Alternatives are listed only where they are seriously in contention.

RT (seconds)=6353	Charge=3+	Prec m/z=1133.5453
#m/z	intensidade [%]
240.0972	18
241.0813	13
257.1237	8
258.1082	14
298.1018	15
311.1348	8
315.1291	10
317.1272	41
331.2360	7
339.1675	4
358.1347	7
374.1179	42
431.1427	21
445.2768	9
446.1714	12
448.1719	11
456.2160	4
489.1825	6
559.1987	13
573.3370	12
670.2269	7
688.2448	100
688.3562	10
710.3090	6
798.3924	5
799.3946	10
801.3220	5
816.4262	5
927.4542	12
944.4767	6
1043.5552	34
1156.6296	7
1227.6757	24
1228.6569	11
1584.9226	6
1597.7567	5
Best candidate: (-17.03)-QMMGQEITEEEVQQAQQTVAIVQQDQNIAK (0.90)
Formula: C141H232N40O53S2
Monoisotopic mass: 3397.6130 Da
Precursor mass error: +0.3 ppm
Source protein: UPF0342 protein BG04_2859 (BG04_2859, A0A0B6ASA0)
Measured neutral mass: 3397.614 Da
Matched peaks: int(QE-18) (240.0972), int(QQ) (257.1237), int(QE) (258.1082), int(GQE) (315.1291), int(MGQ) (317.1272), y3 (331.2360), int(DQN) (358.1347), b3 (374.1179), b4 (431.1427), y4 (445.2768), int(MGQE) (446.1714), int(MMGQ) (448.1719), int(TEEE) (489.1825), b5 (559.1987), y5 (573.3370), b6-18 (670.2269), b6 (688.2448), y6 (688.3562), y7-17 (799.3946), b7 (801.3220), y7 (816.4262), y8-17 (927.4542), y8 (944.4767), y9 (1043.5552), y10 (1156.6296), y11 (1227.6757)

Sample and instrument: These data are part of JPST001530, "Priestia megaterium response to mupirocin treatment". The sample originates from Priestia megaterium NBRC 15308 = ATCC 14581. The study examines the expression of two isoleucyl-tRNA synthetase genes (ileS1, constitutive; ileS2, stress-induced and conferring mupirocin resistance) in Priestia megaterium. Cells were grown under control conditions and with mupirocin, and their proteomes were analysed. Experimental condition: strain: NBRC 15308 (ATCC 14581). The protein sample was treated with trypsin for digestion. The instrument was Q Exactive.